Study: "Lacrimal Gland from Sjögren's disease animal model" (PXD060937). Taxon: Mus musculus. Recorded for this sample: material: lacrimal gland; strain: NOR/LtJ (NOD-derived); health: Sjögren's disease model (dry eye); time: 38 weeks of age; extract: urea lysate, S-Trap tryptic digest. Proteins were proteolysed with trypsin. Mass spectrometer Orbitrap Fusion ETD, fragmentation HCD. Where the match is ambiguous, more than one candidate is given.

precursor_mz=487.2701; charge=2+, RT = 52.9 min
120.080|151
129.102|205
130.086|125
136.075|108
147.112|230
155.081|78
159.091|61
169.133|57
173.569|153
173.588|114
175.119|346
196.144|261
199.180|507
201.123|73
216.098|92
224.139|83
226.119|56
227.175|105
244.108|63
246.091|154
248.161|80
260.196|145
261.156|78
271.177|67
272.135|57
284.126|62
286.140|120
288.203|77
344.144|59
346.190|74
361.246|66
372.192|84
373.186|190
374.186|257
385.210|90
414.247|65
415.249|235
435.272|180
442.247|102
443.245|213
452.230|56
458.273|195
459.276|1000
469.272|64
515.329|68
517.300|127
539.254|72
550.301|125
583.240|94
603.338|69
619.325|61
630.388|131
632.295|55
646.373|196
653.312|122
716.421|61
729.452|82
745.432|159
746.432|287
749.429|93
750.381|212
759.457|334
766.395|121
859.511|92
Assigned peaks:
m/z 147.112: y1
m/z 261.156: y2
m/z 603.338: y5
m/z 129.102: y1-H2O
m/z 130.086: y1-NH3
m/z 372.192: y3-NH3
m/z 224.139: b2-H2O
Suggested sequence: QIETLQNK
Certainty: fairly high, 90%
Modified residues: none | Formula: C41H72N12O15 | Explained intensity: 10% | Backbone bonds with an ion: 3 of 7 | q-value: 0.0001 | Precursor neutral mass: 972.526 Da